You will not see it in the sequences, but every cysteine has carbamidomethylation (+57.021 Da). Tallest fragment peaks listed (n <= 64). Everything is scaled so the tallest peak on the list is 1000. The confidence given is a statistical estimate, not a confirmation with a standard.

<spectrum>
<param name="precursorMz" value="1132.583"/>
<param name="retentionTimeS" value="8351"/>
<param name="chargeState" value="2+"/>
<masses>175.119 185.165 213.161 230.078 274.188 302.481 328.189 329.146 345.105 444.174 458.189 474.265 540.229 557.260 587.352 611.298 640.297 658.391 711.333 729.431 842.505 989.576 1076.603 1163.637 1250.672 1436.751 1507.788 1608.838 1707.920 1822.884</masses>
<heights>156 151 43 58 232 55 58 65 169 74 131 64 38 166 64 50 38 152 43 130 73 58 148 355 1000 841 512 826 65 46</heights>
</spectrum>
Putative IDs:
* VLDNDVTAWSSSFLAALAEVR - 99%
PTMs: none
Formula: C101H158N26O33
Theoretical neutral mass: 2263.1485 Da
Share of listed intensity explained: 96%
Backbone bonds with an ion: 17 of 20
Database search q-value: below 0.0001
Precursor neutral mass: 2263.151 Da
Peaks accounted for: 175.119 = y1 +R; 274.188 = y2 +V; 474.265 = y4 +AE; 587.352 = y5 +L; 658.391 = y6 +A; 729.431 = y7 +A; 842.505 = y8 +L; 989.576 = y9 +F; 1076.603 = y10 +S; 1163.637 = y11 +S; 1250.672 = y12 +S; 1436.751 = y13 +W; 1507.788 = y14 +A; 1608.838 = y15 +T; 1707.920 = y16 +V; 213.161 = b2 +VL; 328.189 = b3 +D; 557.260 = b5 +ND; 540.229 = b5-NH3; 185.165 = a2; 230.078 = internal DN; 329.146 = internal NDV; 345.105 = internal DND; 444.174 = internal DNDV; 458.189 = internal LDND

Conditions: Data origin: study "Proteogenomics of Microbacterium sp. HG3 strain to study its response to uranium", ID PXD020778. Species: Microbacterium sp. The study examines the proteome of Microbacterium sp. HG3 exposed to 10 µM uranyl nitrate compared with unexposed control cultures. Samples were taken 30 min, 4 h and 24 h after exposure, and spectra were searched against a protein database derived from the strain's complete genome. Sample details: strain: HG3. enzyme=trypsin. Spectra from Q Exactive HF.